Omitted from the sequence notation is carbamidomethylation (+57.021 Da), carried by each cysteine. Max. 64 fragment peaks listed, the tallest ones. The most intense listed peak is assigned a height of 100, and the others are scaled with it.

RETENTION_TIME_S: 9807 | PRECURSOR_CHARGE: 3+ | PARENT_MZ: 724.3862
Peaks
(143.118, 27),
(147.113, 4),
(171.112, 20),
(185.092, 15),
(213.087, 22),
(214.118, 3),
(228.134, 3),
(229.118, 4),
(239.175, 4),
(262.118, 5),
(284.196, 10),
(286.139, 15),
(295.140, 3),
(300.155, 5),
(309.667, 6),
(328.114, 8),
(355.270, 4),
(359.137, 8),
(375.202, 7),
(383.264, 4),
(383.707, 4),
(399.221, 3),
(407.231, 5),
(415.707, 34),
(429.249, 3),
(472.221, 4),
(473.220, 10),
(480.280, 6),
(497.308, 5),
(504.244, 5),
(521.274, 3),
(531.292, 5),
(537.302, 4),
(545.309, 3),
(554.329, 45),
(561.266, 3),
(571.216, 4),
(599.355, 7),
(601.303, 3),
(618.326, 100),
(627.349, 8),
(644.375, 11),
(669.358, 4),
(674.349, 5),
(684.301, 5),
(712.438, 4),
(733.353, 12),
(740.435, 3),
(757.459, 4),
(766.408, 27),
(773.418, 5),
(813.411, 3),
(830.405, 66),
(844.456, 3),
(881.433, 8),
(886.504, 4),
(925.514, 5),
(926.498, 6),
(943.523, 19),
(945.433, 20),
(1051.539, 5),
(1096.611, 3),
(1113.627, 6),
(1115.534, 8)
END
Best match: IGLVNFLEGIGIDPDPNM(ox)IK
Estimated probability: 0.99
Chemical formula: C98H159N23O30S; Calculated monoisotopic mass: 2170.1344 Da; Bonds covered: 17 of 19
Peak annotations: 147.113 (y1), 407.231 (y3), 521.274 (y4), 618.326 (y5), 309.667 (y5++), 733.353 (y6), 830.405 (y7), 415.707 (y7++), 945.433 (y8), 473.220 (y8++), 1115.534 (y10), 171.112 (b2), 284.196 (b3), 383.264 (b4), 497.308 (b5), 644.375 (b6), 757.459 (b7), 886.504 (b8), 943.523 (b9), 1113.627 (b11), 504.244 (y4-NH3), 554.329 (y5-CH4SO), 601.303 (y5-NH3), 669.358 (y6-CH4SO), 766.408 (y7-CH4SO), 383.707 (y7-CH4SO++), 881.433 (y8-CH4SO), 1051.539 (y10-CH4SO), 480.280 (b5-NH3), 627.349 (b6-NH3), 740.435 (b7-NH3), 925.514 (b9-H2O), 926.498 (b9-NH3), 1096.611 (b11-NH3), 143.118 (a2), 355.270 (a4), 185.092 (DP-CO internal), 213.087 (DP internal), 214.118 (VN internal), 228.134 (GIG internal), 229.118 (ID internal), 262.118 (NF internal), 286.139 (GID internal), 300.155 (LEG internal), 328.114 (DPD internal), 359.137 (PNM(ox) internal), 375.202 (NFL internal), 399.221 (IGID internal), 472.221 (PNM(ox)I internal), 571.216 (PDPNM(ox) internal), 684.301 (PDPNM(ox)I internal)

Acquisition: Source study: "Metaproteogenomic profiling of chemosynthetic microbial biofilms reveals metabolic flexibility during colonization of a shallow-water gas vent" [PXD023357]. Sample details: organism: microbial mat metagenome (Epsilon- and Gammaproteobacteria); material: filamentous microbial biofilm; setting: shallow-water marine gas vent, about 3 m depth; extract: total protein, Laemmli buffer and urea, in-gel trypsin digest; method: label-free nanoLC-MS/MS, C18, Q Exactive HF, data-dependent acquisition. Proteins were digested with trypsin.